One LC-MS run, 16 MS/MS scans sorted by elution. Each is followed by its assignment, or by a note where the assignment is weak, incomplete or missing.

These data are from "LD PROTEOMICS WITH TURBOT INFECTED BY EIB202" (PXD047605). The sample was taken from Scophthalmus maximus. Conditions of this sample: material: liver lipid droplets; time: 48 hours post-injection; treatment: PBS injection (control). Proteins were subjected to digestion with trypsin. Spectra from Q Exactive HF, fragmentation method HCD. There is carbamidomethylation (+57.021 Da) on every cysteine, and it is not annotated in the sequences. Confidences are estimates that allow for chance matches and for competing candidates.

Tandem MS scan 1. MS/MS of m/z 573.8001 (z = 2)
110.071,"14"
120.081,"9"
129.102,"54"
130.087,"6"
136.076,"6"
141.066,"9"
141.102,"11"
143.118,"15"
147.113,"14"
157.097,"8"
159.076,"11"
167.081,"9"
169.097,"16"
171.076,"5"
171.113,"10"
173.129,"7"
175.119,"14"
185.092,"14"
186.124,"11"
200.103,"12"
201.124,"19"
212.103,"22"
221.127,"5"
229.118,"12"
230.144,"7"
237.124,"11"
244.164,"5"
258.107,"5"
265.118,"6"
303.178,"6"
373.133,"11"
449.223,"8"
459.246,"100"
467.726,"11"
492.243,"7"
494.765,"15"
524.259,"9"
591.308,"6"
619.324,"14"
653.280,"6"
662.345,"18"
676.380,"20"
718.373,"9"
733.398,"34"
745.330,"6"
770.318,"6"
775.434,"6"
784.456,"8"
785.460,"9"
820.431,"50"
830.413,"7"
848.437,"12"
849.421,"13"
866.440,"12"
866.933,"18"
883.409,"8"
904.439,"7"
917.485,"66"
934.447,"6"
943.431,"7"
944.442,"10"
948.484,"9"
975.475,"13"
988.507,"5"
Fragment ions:
175.119	y1
303.178	y2
676.380	y5
733.398	y6
820.431	y7
917.485	y8
459.246	y8++
494.765	y9++
159.076	b2
141.066	b2-H2O
212.103	b3-H2O
136.076	Y immonium
Top hit: ASAPSGPYIQR
ID confidence: confident
PTMs: none | Elemental formula: C50H79N15O16 | Matched intensity: 39% | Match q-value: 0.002

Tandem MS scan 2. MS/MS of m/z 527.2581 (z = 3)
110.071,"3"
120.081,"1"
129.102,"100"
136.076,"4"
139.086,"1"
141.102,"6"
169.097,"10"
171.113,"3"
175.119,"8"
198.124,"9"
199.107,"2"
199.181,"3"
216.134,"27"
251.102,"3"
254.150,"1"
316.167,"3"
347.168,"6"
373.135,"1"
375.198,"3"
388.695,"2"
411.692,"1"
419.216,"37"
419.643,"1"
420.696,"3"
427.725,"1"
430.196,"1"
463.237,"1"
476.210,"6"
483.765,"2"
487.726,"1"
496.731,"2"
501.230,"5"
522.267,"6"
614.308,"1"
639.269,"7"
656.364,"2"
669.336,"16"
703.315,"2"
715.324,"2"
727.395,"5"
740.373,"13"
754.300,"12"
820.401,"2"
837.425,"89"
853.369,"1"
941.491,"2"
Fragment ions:
175.119	y1
347.168	y3
476.210	y4
639.269	y5
754.300	y6
853.369	y7
656.364	b6
727.395	b7
941.491	b9
199.181	a2
136.076	Y immonium
Top hit: ILKN[Deamidated]GEAVDYEGDR
ID confidence: likely

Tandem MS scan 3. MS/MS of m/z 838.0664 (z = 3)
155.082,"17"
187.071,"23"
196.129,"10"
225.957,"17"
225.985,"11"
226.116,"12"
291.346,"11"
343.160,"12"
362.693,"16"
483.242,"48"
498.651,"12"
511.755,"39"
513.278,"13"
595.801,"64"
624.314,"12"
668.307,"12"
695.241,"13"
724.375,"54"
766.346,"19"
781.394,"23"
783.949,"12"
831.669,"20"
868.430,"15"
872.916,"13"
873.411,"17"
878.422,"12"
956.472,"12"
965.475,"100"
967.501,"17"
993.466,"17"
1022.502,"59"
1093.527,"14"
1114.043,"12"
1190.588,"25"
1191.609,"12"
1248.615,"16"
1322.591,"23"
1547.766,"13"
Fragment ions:
513.278	y5
724.375	y8
362.693	y8++
781.394	y9
868.430	y10
965.475	y11
483.242	y11++
1022.502	y12
511.755	y12++
1093.527	y13
1190.588	y14
595.801	y14++
624.314	y15++
872.916	y21++
1114.043	y27++
187.071	b2
343.160	b4
993.466	b12
1322.591	b16
155.082	int GP
226.116	int GPA
873.411	y21++ 13C
Top hit: GEVGPSGPSGPAGQSGPAGPSGPGGPP[Oxidation]GAR
ID confidence: unlikely

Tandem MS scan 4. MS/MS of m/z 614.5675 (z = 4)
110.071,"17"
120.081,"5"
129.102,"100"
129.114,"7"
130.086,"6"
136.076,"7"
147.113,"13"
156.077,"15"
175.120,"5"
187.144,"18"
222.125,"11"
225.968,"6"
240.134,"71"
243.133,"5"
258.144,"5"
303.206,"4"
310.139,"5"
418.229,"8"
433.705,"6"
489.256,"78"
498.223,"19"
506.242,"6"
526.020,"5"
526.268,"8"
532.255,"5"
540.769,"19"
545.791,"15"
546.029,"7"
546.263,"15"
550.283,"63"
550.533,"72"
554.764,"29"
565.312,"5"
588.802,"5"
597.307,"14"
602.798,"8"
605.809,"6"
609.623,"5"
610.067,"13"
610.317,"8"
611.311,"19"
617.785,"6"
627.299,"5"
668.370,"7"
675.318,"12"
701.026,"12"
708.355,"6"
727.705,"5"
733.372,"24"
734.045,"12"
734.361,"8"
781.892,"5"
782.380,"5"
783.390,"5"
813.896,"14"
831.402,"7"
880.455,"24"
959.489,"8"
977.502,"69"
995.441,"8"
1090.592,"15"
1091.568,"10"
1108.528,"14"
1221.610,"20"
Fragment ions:
147.113	y1
303.206	y3
418.229	y4
668.370	y6
783.390	y7
977.502	y9
489.256	y9++
1090.592	y10
545.791	y10++
701.026	y19+++
526.020	y19++++
733.372	y20+++
550.283	y20++++
258.144	b2
880.455	b8
129.102	y1-H2O
130.086	y1-NH3
959.489	y9-H2O
240.134	b2-H2O
617.785	b11-H2O++
610.067	prec-H2O++++
610.317	prec-NH3++++
310.139	int PPD
110.071	H immonium
526.268	y19++++ 13C
550.533	y20++++ 13C
Top hit: EKPPANKDENEILPPDHLN[Deamidated]GVK
ID confidence: probable
PTMs: deamidation on N19 | Elemental formula: C107H171N29O37 | Matched intensity: 64% | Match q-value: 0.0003

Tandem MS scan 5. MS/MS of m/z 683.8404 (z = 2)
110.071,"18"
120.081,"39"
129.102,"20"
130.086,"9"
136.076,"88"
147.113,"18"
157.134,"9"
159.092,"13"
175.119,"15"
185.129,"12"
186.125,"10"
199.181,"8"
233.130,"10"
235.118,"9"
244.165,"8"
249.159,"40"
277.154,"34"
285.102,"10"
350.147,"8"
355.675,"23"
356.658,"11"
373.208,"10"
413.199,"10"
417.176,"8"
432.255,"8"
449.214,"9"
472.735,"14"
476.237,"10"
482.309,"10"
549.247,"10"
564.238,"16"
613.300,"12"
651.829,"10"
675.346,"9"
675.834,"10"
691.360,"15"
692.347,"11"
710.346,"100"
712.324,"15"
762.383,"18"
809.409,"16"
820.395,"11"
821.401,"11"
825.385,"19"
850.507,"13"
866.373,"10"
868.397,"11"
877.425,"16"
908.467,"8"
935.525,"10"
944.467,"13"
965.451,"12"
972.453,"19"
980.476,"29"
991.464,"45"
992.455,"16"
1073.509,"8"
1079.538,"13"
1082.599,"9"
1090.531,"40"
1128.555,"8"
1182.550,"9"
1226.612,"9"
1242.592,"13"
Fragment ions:
175.119	y1
432.255	y4
691.360	y6
762.383	y7
877.425	y8
991.464	y9
1090.531	y10
277.154	b2
1073.509	y10-NH3
249.159	a2
136.076	Y immonium
Top hit: YLVNDACVLSGR
ID confidence: confident
PTMs: only the fixed ones | Elemental formula: C58H95N17O19S | Matched intensity: 30% | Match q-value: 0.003

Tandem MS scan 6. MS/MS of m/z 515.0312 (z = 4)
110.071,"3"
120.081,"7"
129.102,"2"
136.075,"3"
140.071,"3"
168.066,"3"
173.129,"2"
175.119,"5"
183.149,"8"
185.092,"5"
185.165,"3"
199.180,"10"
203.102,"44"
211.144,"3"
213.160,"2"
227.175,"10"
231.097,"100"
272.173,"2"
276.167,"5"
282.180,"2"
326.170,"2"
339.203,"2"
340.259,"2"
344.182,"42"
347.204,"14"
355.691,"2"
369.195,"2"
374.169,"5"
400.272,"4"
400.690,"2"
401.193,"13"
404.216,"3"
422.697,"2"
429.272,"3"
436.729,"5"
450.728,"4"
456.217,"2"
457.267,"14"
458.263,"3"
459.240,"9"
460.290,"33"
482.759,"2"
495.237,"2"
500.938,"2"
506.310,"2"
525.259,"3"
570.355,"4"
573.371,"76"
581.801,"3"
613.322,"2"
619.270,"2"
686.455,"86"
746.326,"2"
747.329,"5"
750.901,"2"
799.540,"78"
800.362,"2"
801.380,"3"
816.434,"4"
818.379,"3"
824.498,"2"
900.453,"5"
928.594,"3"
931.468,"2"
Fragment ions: none
Top hit: unassigned

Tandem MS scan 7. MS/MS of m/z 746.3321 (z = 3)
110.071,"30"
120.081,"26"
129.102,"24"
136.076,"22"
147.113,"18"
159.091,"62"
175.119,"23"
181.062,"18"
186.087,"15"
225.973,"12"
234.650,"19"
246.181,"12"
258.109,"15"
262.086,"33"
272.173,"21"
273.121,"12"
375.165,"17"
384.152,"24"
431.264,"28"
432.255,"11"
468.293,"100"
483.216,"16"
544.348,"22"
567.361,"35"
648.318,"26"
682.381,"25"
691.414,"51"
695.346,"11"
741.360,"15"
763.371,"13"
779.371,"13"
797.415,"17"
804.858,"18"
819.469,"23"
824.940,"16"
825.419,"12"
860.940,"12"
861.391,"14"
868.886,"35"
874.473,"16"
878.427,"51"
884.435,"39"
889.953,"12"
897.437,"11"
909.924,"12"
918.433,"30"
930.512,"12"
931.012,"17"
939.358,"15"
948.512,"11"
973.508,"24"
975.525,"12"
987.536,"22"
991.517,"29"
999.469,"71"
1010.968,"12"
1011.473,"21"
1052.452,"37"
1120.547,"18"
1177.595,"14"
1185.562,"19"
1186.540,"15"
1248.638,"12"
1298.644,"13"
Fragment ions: none
Top hit: no reliable match

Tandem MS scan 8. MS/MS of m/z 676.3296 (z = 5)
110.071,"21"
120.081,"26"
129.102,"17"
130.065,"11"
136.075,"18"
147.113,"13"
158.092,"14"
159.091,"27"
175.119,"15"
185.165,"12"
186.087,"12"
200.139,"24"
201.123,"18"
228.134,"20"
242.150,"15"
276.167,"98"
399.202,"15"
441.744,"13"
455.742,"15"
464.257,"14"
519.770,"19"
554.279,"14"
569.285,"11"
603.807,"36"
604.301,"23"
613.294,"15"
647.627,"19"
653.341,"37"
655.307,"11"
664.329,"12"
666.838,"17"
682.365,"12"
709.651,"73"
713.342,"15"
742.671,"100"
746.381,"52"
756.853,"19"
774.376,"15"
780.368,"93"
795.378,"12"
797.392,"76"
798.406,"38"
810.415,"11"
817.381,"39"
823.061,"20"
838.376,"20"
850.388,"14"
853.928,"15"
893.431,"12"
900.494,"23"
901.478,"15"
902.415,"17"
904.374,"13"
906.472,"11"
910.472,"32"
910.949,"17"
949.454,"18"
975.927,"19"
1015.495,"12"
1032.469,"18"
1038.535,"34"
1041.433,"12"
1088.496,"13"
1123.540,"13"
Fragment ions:
175.119	y1
276.167	y2
904.374	y7
1041.433	y8
713.342	y12++
756.853	y13++
838.376	y14++
902.415	y15++
647.627	y16+++
709.651	y18+++
742.671	y19+++
780.368	y20+++
823.061	y21+++
186.087	b2
569.285	b5
682.365	b6
797.392	b7
399.202	b7++
910.472	b8
455.742	b8++
1038.535	b9
519.770	b9++
158.092	a2
201.123	int SL
242.150	int LQ
110.071	H immonium
120.081	F immonium
136.075	Y immonium
Top hit: NAVHFLDLQLVGEHQYSASLLHCHDTDTR isolated at M+1
ID confidence: confident
PTMs: only the fixed ones | Elemental formula: C146H222N44O47S | Matched intensity: 55% | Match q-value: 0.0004

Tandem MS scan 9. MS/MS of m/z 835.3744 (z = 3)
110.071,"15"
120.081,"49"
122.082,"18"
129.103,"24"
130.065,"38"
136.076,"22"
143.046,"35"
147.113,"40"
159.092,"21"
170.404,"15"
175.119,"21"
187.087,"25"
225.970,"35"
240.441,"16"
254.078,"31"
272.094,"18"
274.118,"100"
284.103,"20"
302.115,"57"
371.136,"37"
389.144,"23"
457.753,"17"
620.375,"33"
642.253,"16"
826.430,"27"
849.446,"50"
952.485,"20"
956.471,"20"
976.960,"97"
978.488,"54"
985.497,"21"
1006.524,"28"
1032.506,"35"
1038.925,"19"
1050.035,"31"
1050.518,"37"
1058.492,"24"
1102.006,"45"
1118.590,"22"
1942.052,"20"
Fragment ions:
147.113	y1
620.375	y5
849.446	y8
978.488	y9
976.960	y17++
1058.492	y18++
1102.006	y19++
302.115	b2
389.144	b3
129.103	y1-H2O
284.103	b2-H2O
371.136	b3-H2O
274.118	a2
642.253	int PYEHD
110.071	H immonium
120.081	F immonium
136.076	Y immonium
159.092	W immonium
Top hit: DWSYPYEHDYGLEGGN[Deamidated]NFLVK
ID confidence: probable
PTMs: deamidation on N16 | Elemental formula: C116H154N26O37 | Matched intensity: 57% | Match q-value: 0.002

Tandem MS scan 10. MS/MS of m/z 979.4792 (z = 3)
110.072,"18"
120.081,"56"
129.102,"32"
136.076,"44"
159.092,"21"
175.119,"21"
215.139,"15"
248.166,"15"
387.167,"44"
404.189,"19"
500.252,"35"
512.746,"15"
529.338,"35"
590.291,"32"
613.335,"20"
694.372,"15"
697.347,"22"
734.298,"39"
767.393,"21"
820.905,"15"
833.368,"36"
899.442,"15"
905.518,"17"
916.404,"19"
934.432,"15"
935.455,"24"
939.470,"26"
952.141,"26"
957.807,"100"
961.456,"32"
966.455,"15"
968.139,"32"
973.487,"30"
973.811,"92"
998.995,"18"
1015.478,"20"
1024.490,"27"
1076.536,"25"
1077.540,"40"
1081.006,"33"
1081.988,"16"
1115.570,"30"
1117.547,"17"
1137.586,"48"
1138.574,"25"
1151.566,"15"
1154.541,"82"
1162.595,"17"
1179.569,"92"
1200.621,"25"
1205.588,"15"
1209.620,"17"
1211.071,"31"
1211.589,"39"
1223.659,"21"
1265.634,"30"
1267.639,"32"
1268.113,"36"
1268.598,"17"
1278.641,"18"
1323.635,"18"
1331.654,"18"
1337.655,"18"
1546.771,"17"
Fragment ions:
529.338	y5
935.455	y9
1179.569	y11
590.291	y11++
1278.641	y12
1268.598	y22++
694.372	b6
1024.490	b9
512.746	b9++
1137.586	b10
1265.634	b11
697.347	b12++
129.102	y1-H2O
1115.570	y11-CH4SO
820.905	b14-NH3++
973.487	prec-NH3+++
120.081	F immonium
136.076	Y immonium
Top hit: RGSVFFSNEIQQYTVPFM[Oxidation]GSDPSVVK isolated at M+1
ID confidence: probable
PTMs: oxidation on M18 | Elemental formula: C132H199N33O41S | Matched intensity: 31% | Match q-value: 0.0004

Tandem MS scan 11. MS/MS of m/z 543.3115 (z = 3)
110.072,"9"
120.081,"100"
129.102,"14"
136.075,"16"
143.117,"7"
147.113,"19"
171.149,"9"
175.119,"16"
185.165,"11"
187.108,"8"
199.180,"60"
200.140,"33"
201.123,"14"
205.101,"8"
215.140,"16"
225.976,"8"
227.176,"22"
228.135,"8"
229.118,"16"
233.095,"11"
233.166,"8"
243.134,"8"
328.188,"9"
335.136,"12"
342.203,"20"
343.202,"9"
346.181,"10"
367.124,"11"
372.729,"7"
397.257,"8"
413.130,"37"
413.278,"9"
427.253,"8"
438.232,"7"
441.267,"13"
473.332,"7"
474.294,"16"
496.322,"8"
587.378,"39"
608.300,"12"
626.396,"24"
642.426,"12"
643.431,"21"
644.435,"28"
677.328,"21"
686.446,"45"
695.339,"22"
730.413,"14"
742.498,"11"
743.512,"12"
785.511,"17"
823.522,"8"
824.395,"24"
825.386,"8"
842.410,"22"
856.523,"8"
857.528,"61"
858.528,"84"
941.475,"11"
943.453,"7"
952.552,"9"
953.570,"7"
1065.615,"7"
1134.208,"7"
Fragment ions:
147.113	y1
474.294	y4
587.378	y5
686.446	y6
785.511	y7
608.300	b5
695.339	b6
842.410	b7
941.475	b8
129.102	y1-H2O
677.328	b6-H2O
824.395	b7-H2O
328.188	int VID
342.203	int IDL
427.253	int VVID
110.072	H immonium
120.081	F immonium
Top hit: VHLEESFVVIDLVK isolated at M+1
ID confidence: confident
PTMs: none | Elemental formula: C76H123N17O22 | Matched intensity: 35% | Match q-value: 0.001

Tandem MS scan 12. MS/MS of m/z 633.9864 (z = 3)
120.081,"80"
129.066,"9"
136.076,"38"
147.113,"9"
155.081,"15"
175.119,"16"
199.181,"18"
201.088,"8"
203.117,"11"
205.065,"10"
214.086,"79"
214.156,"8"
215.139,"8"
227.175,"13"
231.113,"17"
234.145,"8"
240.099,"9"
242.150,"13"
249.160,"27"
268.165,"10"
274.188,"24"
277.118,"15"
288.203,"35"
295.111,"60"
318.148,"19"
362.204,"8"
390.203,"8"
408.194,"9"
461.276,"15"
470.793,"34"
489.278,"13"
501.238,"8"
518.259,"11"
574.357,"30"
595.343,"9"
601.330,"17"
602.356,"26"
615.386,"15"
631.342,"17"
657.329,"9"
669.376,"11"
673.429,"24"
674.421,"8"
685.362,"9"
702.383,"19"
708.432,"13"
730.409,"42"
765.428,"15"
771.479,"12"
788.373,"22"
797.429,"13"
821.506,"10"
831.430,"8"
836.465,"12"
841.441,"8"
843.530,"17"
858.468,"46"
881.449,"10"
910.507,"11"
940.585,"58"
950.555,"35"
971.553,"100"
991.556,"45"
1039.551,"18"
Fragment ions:
175.119	y1
288.203	y2
489.278	y4
602.356	y5
765.428	y6
836.465	y7
657.329	b6
788.373	b7
120.081	F immonium
136.076	Y immonium
Top hit: RSNIDAMFEAYISNLR
ID confidence: probable
PTMs: none | Elemental formula: C82H130N24O26S | Matched intensity: 20% | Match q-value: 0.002

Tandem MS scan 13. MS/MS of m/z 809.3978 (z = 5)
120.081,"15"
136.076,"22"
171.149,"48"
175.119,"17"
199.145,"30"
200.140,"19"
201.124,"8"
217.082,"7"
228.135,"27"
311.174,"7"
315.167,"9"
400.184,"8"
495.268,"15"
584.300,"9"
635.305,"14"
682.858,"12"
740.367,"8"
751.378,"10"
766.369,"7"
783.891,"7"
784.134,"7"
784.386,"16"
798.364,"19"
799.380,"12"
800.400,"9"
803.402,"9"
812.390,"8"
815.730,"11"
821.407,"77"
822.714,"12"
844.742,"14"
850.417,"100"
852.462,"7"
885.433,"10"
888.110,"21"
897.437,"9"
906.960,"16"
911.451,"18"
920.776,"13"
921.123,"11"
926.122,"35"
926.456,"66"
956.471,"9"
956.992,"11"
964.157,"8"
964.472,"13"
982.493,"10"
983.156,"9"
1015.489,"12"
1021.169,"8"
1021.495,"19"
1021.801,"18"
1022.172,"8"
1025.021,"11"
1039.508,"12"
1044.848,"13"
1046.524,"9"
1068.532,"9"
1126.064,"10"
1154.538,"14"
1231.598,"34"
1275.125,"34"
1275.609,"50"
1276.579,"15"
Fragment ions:
175.119	y1
852.462	y7
495.268	y8++
682.858	y11++
740.367	y12++
906.960	y15++
1025.021	y17++
1068.532	y18++
1231.598	y21++
821.407	y21+++
1275.125	y22++
850.417	y22+++
888.110	y23+++
926.122	y24+++
1021.169	y27+++
1044.848	y28+++
199.145	b2
635.305	b6
798.364	b7
911.451	b8
982.493	b9
1154.538	b11
311.174	y5-H2O++
964.472	b9-H2O
171.149	a2
200.140	int IN-CO
201.124	int IS
217.082	int SE
228.135	int IN
315.167	int NIS
400.184	int N[Deamidated]GIN
120.081	F immonium
136.076	Y immonium
926.456	y24+++ 13C
1021.495	y27+++ 13C
Top hit: VVSEGYYLAN[Deamidated]GINISPDNSHVYVADLFDHNVHVLDR
ID confidence: probable
Next best: VVSEGYYLANGIN[Deamidated]ISPDNSHVYVADLFDHNVHVLDR (unlikely)
Same sequence; the site is what is uncertain.
PTMs: deamidation on N10 | Elemental formula: C181H268N48O58 | Matched intensity: 70%

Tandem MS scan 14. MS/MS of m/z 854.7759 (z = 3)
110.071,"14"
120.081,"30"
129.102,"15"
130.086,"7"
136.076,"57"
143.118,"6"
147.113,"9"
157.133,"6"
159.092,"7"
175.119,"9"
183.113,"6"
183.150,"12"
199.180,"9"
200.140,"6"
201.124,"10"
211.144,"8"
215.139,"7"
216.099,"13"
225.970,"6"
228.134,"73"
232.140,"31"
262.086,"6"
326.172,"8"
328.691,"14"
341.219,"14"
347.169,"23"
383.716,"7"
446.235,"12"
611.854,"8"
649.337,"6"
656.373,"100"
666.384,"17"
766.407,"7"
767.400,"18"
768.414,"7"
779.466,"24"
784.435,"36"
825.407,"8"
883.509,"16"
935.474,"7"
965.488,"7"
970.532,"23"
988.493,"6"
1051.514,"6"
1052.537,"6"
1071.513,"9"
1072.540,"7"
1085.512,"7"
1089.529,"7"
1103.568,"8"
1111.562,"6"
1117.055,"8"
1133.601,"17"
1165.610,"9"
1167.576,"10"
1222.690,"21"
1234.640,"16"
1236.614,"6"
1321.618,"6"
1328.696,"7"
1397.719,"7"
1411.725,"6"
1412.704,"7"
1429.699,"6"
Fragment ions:
175.119	y1
232.140	y2
347.169	y3
446.235	y4
656.373	y6
328.691	y6++
784.435	y7
883.509	y8
970.532	y9
1133.601	y10
1234.640	y11
1397.719	y12
1111.562	y20++
228.134	b2
341.219	b3
666.384	b6
779.466	b7
1165.610	b11
1328.696	b12
767.400	y7-NH3
1411.725	b13-H2O
1412.704	b13-NH3
200.140	a2
183.113	int IS-H2O
183.150	int IP-CO
201.124	int IS
211.144	int IP
326.172	int IPD
136.076	Y immonium
Top hit: INIPDLISGNQYTYSVQPIVN[Deamidated]GR
ID confidence: confident
PTMs: deamidation on N21 | Elemental formula: C114H180N30O37 | Matched intensity: 66% | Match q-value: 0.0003

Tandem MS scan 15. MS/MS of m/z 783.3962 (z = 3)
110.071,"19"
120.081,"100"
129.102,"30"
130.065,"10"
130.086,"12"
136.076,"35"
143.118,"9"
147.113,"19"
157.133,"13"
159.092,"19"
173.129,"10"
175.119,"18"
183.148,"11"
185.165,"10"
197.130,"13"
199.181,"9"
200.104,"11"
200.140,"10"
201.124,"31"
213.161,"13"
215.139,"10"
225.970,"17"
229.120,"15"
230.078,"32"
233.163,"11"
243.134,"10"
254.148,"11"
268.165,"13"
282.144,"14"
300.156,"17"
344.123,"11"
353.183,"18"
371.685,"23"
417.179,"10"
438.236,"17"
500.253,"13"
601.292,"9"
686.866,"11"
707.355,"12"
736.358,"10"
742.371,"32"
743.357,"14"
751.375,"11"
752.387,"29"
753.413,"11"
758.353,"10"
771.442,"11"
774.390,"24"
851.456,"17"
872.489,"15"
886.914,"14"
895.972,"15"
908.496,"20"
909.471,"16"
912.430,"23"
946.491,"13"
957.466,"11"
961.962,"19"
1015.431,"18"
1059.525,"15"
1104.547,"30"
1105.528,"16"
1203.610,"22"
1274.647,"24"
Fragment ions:
175.119	y1
1104.547	y9
1203.610	y10
1274.647	y11
230.078	b2
344.123	b3
742.371	b7
751.375	y6-H2O
500.253	y8-H2O++
110.071	H immonium
120.081	F immonium
Top hit: NDNLTALM[Oxidation]ALAVSFTNETLHR isolated at M+1
ID confidence: probable
PTMs: oxidation on M8 | Elemental formula: C100H163N29O34S | Matched intensity: 28% | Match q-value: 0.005

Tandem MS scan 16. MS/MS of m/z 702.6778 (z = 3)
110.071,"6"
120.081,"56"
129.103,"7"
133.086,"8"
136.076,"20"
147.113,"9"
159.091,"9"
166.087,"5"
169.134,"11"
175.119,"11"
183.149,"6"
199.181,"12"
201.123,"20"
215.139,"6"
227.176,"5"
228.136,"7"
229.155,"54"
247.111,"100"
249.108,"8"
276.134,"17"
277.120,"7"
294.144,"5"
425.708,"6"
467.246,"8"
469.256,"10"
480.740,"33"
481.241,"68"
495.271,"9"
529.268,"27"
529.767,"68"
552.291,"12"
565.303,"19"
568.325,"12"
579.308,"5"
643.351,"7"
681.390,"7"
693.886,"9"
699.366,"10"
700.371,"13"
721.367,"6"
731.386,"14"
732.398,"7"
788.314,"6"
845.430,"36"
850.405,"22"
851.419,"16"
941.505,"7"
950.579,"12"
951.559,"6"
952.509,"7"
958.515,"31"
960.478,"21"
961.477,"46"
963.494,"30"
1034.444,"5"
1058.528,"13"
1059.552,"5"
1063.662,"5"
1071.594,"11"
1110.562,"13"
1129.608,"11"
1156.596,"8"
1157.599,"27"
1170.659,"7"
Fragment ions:
175.119	y1
469.256	y3
568.325	y4
731.386	y5
845.430	y6
958.515	y7
1071.594	y8
1170.659	y9
788.314	b7
201.123	a2
120.081	F immonium
136.076	Y immonium
Top hit: DLNNEMAM[Oxidation]VLINYVFFR isolated at M+1
ID confidence: likely
Next best: DLNNEM[Oxidation]AMVLINYVFFR isolated at M+1 (unlikely)
Same sequence; the site is what is uncertain.